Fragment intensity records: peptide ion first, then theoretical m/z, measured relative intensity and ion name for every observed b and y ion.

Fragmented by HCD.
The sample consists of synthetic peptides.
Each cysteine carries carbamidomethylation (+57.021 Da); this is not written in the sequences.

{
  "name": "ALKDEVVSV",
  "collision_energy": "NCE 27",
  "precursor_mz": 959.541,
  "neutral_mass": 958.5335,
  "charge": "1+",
  "peaks": [[185.1284, 1, "b2"], [205.1183, 1, "y2"], [304.1867, 1, "y3"], [313.2234, 3, "b3"], [428.2504, 13, "b4"], [532.2977, 1, "y5"], [557.2930, 27, "b5"], [647.3246, 1, "y6"], [656.3614, 80, "b6"], [755.4298, 100, "b7"], [775.4196, 12, "y7"], [842.4618, 33, "b8"], [888.5037, 1, "y8"]]
}

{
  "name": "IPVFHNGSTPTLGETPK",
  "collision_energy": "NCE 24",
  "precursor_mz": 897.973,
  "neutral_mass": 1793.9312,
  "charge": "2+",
  "peaks": [[147.1128, 11, "y1"], [211.1441, 22, "b2"], [244.1656, 90, "y2"], [310.2125, 12, "b3"], [345.2133, 36, "y3"], [457.2809, 21, "b4"], [531.2773, 21, "y5"], [594.3398, 32, "b5"], [669.8361, 61, "y13 2+"], [708.3828, 35, "b6"], [725.8699, 12, "b14 2+"], [743.3702, 74, "y14 2+"], [776.3937, 17, "b15 2+"], [792.9045, 26, "y15 2+"], [841.4308, 100, "y16 2+"], [842.4618, 38, "y8"], [943.5095, 14, "y9"], [953.4839, 21, "b9"], [1087.5630, 58, "y11"], [1201.6060, 57, "y12"], [1338.6648, 45, "y13"], [1450.7325, 14, "b14"], [1485.7333, 18, "y14"], [1551.7802, 45, "b15"], [1584.8016, 12, "y15"]]
}

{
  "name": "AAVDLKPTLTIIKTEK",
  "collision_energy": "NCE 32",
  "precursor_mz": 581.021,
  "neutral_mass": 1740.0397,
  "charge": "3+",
  "peaks": [[143.0815, 49, "b2"], [147.1128, 12, "y1"], [242.1499, 11, "b3"], [276.1554, 4, "y2"], [309.6947, 5, "y5 2+"], [357.1768, 13, "b4"], [366.2367, 8, "y6 2+"], [377.2031, 25, "y3"], [416.7606, 18, "y7 2+"], [470.2609, 10, "b5"], [473.3026, 2, "y8 2+"], [505.2980, 33, "y4"], [505.7977, 3, "b10 2+"], [572.3528, 47, "y10 2+"], [598.3559, 3, "b6"], [618.3821, 58, "y5"], [636.4003, 33, "y11 2+"], [692.9423, 17, "y12 2+"], [731.4662, 27, "y6"], [733.4531, 3, "b14 2+"], [750.4558, 63, "y13 2+"], [796.4564, 11, "b8"], [797.9744, 2, "b15 2+"], [799.9900, 49, "y14 2+"], [832.5139, 36, "y7"], [835.5085, 16, "y15 2+"], [909.5404, 12, "b9"], [945.5979, 8, "y8"], [1010.5881, 12, "b10"], [1046.6456, 6, "y9"], [1123.6721, 5, "b11"], [1143.6984, 100, "y10"], [1271.7933, 4, "y11"]]
}

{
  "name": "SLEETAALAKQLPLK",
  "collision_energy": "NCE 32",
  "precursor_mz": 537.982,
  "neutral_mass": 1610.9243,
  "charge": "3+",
  "peaks": [[147.1128, 17, "y1"], [201.1234, 51, "b2"], [260.1969, 5, "y2"], [330.1660, 5, "b3"], [357.2496, 37, "y3"], [399.2658, 1, "y7 2+"], [455.8078, 8, "y8 2+"], [470.3337, 7, "y4"], [491.3264, 12, "y9 2+"], [526.8450, 15, "y10 2+"], [577.3688, 37, "y11 2+"], [598.3923, 8, "y5"], [628.3483, 1, "b12 2+"], [641.8901, 37, "y12 2+"], [706.4114, 100, "y13 2+"], [726.4872, 16, "y6"], [762.9534, 2, "y14 2+"], [797.5244, 30, "y7"], [815.4146, 1, "b8"], [910.6084, 21, "y8"], [981.6455, 13, "y9"], [1052.6826, 6, "y10"], [1153.7303, 4, "y11"]]
}

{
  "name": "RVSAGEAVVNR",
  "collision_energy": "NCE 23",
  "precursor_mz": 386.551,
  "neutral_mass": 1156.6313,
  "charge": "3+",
  "peaks": [[175.1190, 5, "y1"], [194.6188, 3, "y3 2+"], [236.1373, 1, "b5 2+"], [244.1530, 11, "y4 2+"], [256.1768, 1, "b2"], [279.6715, 5, "y5 2+"], [289.1619, 19, "y2"], [300.6586, 4, "b6 2+"], [336.1772, 10, "b7 2+"], [343.2088, 3, "b3"], [385.7114, 2, "b8 2+"], [388.2303, 100, "y3"], [414.2459, 14, "b4"], [451.7382, 1, "y9 2+"], [471.2674, 28, "b5"], [487.2987, 45, "y4"], [558.3358, 29, "y5"], [600.3100, 64, "b6"], [671.3471, 70, "b7"], [687.3784, 2, "y6"], [770.4155, 8, "b8"]]
}

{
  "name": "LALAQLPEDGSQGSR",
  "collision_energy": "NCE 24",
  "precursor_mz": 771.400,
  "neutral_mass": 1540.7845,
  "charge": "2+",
  "peaks": [[175.1190, 1, "y1"], [185.1284, 6, "b2"], [262.1510, 1, "y2"], [298.2125, 11, "b3"], [319.1725, 2, "y3"], [369.2496, 8, "b4"], [447.2310, 1, "y4"], [466.7070, 2, "y9 2+"], [497.3082, 20, "b5"], [523.2491, 2, "y10 2+"], [534.2631, 1, "y5"], [587.2784, 2, "y11 2+"], [591.2845, 5, "y6"], [610.3923, 29, "b6"], [622.7969, 3, "y12 2+"], [679.3389, 6, "y13 2+"], [706.3115, 2, "y7"], [707.4450, 1, "b7"], [714.8575, 1, "y14 2+"], [835.3541, 2, "y8"], [836.4876, 1, "b8"], [932.4068, 100, "y9"], [951.5146, 1, "b9"], [1008.5360, 1, "b10"], [1045.4908, 20, "y10"], [1095.5681, 1, "b11"], [1173.5494, 11, "y11"], [1223.6266, 1, "b12"], [1244.5865, 5, "y12"], [1280.6481, 1, "b13"], [1357.6707, 1, "y13"], [1367.6802, 1, "b14"]]
}

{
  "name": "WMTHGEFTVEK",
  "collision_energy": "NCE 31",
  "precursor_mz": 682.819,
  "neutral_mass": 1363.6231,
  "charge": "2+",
  "peaks": [[147.1128, 53, "y1"], [276.1554, 50, "y2"], [318.1271, 30, "b2"], [375.2238, 16, "y3"], [405.2056, 1, "y7 2+"], [419.1747, 14, "b3"], [473.7351, 69, "y8 2+"], [476.2715, 13, "y4"], [495.7105, 2, "b8 2+"], [524.2589, 88, "y9 2+"], [556.2336, 14, "b4"], [589.7792, 43, "y10 2+"], [613.2551, 6, "b5"], [623.3399, 18, "y5"], [742.2977, 14, "b6"], [752.3825, 12, "y6"], [809.4039, 100, "y7"], [889.3661, 16, "b7"], [946.4629, 65, "y8"], [990.4138, 20, "b8"], [1047.5105, 97, "y9"], [1089.4822, 19, "b9"], [1178.5510, 18, "y10"], [1218.5248, 17, "b10"]]
}

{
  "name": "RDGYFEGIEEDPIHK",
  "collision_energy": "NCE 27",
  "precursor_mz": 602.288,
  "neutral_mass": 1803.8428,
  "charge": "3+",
  "peaks": [[147.1128, 16, "y1"], [247.6579, 13, "y4 2+"], [284.1717, 12, "y2"], [305.1714, 5, "y5 2+"], [320.1479, 2, "b5 2+"], [369.6927, 2, "y6 2+"], [384.6692, 8, "b6 2+"], [413.1799, 19, "b7 2+"], [434.2140, 10, "y7 2+"], [469.7220, 4, "b8 2+"], [490.7560, 6, "y8 2+"], [492.2201, 25, "b4"], [494.3085, 29, "y4"], [519.2667, 12, "y9 2+"], [534.2433, 3, "b9 2+"], [609.3355, 22, "y5"], [639.2885, 30, "b5"], [738.3781, 33, "y6"], [768.3311, 26, "b6"], [825.3526, 100, "b7"], [829.8759, 8, "b14 2+"], [867.4207, 75, "y7"], [938.4366, 29, "b8"], [980.5048, 5, "y8"], [1037.5262, 14, "y9"], [1067.4792, 8, "b9"], [1196.5219, 2, "b10"], [1311.5488, 6, "b11"]]
}